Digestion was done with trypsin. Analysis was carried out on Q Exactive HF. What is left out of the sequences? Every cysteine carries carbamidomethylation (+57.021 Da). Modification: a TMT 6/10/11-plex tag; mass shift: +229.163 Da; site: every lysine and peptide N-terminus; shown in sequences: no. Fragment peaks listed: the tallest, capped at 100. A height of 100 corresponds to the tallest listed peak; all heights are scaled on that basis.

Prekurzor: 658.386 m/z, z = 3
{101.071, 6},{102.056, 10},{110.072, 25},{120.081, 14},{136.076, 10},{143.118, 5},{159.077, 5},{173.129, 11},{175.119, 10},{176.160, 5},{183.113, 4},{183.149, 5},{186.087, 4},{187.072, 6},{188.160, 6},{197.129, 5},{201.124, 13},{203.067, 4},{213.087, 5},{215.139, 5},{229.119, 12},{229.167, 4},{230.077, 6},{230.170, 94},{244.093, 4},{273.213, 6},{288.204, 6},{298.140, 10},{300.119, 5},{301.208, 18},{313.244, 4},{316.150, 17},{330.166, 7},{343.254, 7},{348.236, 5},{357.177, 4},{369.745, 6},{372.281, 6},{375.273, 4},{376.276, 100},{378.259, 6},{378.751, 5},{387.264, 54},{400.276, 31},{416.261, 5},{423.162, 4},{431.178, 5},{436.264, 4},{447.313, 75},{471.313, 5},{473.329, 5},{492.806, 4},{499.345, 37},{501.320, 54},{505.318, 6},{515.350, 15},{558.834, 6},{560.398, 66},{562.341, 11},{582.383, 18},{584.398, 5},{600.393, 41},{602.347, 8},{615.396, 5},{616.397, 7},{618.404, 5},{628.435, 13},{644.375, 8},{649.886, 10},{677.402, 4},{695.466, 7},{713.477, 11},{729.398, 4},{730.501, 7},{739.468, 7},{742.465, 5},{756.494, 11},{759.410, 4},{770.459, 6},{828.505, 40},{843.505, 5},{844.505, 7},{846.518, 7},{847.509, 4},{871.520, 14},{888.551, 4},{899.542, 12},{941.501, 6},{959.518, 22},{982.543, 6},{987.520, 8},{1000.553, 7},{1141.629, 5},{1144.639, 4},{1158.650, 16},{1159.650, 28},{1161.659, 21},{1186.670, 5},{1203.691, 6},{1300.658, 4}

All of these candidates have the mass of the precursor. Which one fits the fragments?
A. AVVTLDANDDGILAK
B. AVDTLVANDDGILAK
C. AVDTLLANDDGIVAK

Best fit: A

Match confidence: 0.99
What each peak is:
mz,ion
376.276,y1
230.170,whole tag
447.313,y2
560.398,y3
600.393,b4
828.505,b6
499.345,b3
400.276,b2
582.383,b4-H2O
301.208,b1
899.542,b7
713.477,b5
695.466,b5-H2O
330.166,internal-TLD
730.501,y5
372.281,a2
273.213,a1
1300.658,b11